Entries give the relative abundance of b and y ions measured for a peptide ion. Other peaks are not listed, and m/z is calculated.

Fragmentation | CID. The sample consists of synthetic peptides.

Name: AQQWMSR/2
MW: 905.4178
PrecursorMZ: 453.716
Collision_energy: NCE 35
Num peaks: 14
175.119 3 y1+
200.103 34 b2+
262.151 13 y2+
290.139 1 y4++
328.162 14 b3+
354.168 8 y5++
393.191 14 y3+
418.198 7 y6++
514.241 8 b4+
579.271 42 y4+
645.281 7 b5+
707.329 100 y5+
732.313 2 b6+
835.388 1 y6+

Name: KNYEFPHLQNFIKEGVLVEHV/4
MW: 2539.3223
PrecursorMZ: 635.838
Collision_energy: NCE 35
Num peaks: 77
242.132 2 y4++
243.145 2 b2+
255.145 10 y2+
268.129 1 b4++
298.674 2 y5++
306.149 1 b7+++
337.194 1 y9+++
343.843 1 b8+++
348.208 1 y6++
374.889 1 y10+++
384.188 9 y3+
386.529 1 b9+++
390.190 2 b6++
406.208 1 b3+
424.544 1 b10+++
441.240 1 y8++
458.719 11 b7++
473.567 1 b11+++
483.256 14 y4+
504.612 1 y13+++
505.287 11 y9++
511.261 1 b12+++
515.261 4 b8++
535.251 6 b4+
542.307 3 y14+++
553.960 4 b13+++
561.830 4 y10++
579.291 12 b9++
587.993 20 y15+++
596.340 28 y5+
615.981 9 b15+++
620.344 14 y16+++
635.364 1 y11++
636.312 1 b10++
649.004 3 b16+++
669.367 25 y17+++
682.320 9 b5+
686.698 5 b17+++
692.385 13 y12++
695.409 8 y6+
709.846 34 b11++
712.381 5 y18+++
719.721 9 b18+++
752.430 32 y7+
756.414 18 y13++
762.735 26 b19+++
766.388 100 b12++
766.735 100 y19+++
779.372 5 b6+
804.750 100 y20+++
808.422 23 b20+++
812.956 21 y14++
830.436 16 b13++
881.473 25 y8+
881.486 25 y15++
894.957 5 b14++
916.431 6 b7+
923.468 1 b15++
930.012 30 y16++
973.002 3 b16++
1003.547 10 y17++
1009.568 11 y9+
1029.515 6 b8+
1029.544 6 b17++
1068.068 7 y18++
1122.652 1 y10+
1143.599 3 b19++
1157.574 1 b9+
1206.621 1 y20++
1212.129 1 b20++
1269.720 1 y11+
1271.617 1 b10+
1383.763 1 y12+
1418.685 1 b11+
1511.822 1 y13+
1531.769 1 b12+
1624.906 1 y14+

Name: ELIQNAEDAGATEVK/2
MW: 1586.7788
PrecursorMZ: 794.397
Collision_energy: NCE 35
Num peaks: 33
243.134 7 b2+
246.181 7 y2+
338.187 8 y7++
356.218 9 b3+
375.224 9 y3+
460.222 1 y9++
476.271 32 y4+
484.277 7 b4+
495.741 1 y10++
547.309 14 y5+
552.762 1 y11++
598.320 10 b5+
604.330 57 y6+
616.791 37 y12++
669.357 14 b6+
673.333 57 y13++
675.367 45 y7+
729.875 2 y14++
790.394 1 y8+
798.399 1 b7+
913.426 11 b8+
919.437 100 y9+
984.463 12 b9+
990.474 63 y10+
1041.485 4 b10+
1104.517 100 y11+
1112.522 13 b11+
1213.570 7 b12+
1232.575 43 y12+
1342.612 7 b13+
1345.659 7 y13+
1441.681 8 b14+
1458.743 1 y14+

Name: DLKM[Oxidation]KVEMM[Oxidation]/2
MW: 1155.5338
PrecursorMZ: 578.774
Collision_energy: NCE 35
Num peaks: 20
166.053 10 y1+
229.118 5 b2+
297.094 15 y2+
327.153 1 y5++
357.213 4 b3+
366.210 1 b6++
426.136 5 y3+
430.731 3 b7++
464.719 60 y7++
496.251 14 b8++
504.249 11 b4+
521.261 100 y8++
525.205 6 y4+
632.344 6 b5+
653.300 10 y5+
731.412 12 b6+
800.335 28 y6+
860.455 14 b7+
928.430 6 y7+
991.495 16 b8+

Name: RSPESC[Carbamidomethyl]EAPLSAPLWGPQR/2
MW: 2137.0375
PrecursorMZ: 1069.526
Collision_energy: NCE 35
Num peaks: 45
341.193 2 b3+
400.230 2 y3+
457.252 10 y4+
470.236 23 b4+
506.272 1 y9++
507.719 1 b9++
557.268 5 b5+
562.814 1 y10++
611.341 2 y11++
643.296 11 b12++
643.331 11 y5+
691.822 2 b13++
711.380 1 y13++
717.298 8 b6+
748.364 2 b14++
756.415 4 y6+
791.396 3 y14++
841.404 3 b15++
846.341 75 b7+
853.468 33 y7+
869.914 1 b16++
899.433 3 y16++
917.378 26 b8+
918.441 16 b17++
924.505 21 y8+
982.470 2 b18++
991.475 4 y18++
1011.537 15 y9+
1124.621 4 y10+
1127.515 10 b10+
1214.547 12 b11+
1221.674 51 y11+
1285.584 43 b12+
1292.711 100 y12+
1382.637 1 b13+
1421.754 9 y13+
1495.721 17 b14+
1581.784 16 y14+
1668.816 35 y15+
1681.800 16 b15+
1738.822 12 b16+
1797.859 1 y16+
1894.912 19 y17+
1963.933 10 b18+
1981.944 12 y18+

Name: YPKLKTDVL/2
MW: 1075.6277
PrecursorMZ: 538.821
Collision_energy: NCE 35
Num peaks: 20
231.170 5 y2+
261.123 9 b2+
288.174 1 y5++
346.197 1 y3+
366.226 1 b6++
389.218 7 b3+
408.763 61 y7++
423.740 10 b7++
447.245 2 y4+
457.289 44 y8++
473.274 100 b8++
502.302 9 b4+
575.340 8 y5+
630.397 5 b5+
688.424 16 y6+
731.445 2 b6+
816.519 23 y7+
846.472 9 b7+
913.572 5 y8+
945.540 5 b8+

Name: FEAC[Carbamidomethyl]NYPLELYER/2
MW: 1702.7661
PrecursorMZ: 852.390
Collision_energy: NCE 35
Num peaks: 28
277.118 3 b2+
304.162 2 y2+
348.155 3 b3+
460.248 1 y7++
467.225 13 y3+
508.186 2 b4+
541.779 1 y8++
580.309 15 y4+
598.801 1 y9++
622.229 3 b5+
678.816 5 y10++
709.352 7 y5+
714.335 9 y11++
778.856 1 y12++
785.292 18 b6+
822.436 2 y6+
882.345 1 b7+
919.488 100 y7+
995.429 3 b8+
1082.552 23 y8+
1124.472 5 b9+
1196.595 16 y9+
1237.556 7 b10+
1356.625 7 y10+
1400.619 3 b11+
1427.662 7 y11+
1529.662 2 b12+
1556.705 1 y12+

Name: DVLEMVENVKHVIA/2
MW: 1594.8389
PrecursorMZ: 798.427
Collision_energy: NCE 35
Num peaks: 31
302.207 1 y3+
328.187 5 b3+
439.266 5 y4+
455.261 1 y8++
457.229 13 b4+
504.795 1 y9++
567.361 10 y5+
570.316 9 y10++
579.297 1 b10++
588.270 12 b5+
634.837 3 y11++
647.827 27 b11++
666.430 3 y6+
687.338 14 b6+
691.379 18 y12++
697.361 100 b12++
740.913 7 y13++
753.903 32 b13++
780.473 12 y7+
816.381 7 b7+
909.515 13 y8+
930.424 5 b8+
1008.584 10 y9+
1029.492 20 b9+
1139.624 8 y10+
1157.587 1 b10+
1268.667 3 y11+
1294.646 1 b11+
1381.751 1 y12+
1393.714 3 b12+
1480.819 1 y13+

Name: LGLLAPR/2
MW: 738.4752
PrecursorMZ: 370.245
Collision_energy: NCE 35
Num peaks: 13
171.113 14 b2+
175.119 1 y1+
272.172 18 y2+
284.197 61 b3+
285.192 57 y5++
313.703 1 y6++
343.209 100 y3+
397.281 39 b4+
456.293 88 y4+
468.318 11 b5+
565.371 1 b6+
569.377 23 y5+
626.398 21 y6+